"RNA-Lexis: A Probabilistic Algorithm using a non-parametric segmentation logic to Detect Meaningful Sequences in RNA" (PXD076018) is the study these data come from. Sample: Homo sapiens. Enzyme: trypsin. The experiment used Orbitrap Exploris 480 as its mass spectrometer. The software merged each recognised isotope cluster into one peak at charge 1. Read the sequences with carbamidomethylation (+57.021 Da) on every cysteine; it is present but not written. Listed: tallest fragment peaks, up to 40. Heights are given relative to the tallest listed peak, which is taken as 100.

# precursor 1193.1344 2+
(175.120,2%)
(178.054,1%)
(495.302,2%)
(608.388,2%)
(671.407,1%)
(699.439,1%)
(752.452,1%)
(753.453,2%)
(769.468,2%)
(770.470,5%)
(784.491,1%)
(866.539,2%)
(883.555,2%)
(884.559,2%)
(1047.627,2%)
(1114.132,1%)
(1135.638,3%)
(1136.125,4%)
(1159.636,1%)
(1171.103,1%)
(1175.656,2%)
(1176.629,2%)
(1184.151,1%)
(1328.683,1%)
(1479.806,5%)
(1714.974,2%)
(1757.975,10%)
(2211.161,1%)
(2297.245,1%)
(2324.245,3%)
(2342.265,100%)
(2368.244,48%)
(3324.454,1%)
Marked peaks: 1757.975 (y15) | 1135.638 (y20^2) | 175.120 (y1) | 2211.161 (b20) | 1159.636 (y9) | 1328.683 (y11-NH3)
Assignment: DVQIGDIVTVGECRPLSK[Carbamyl]TVR (long shot)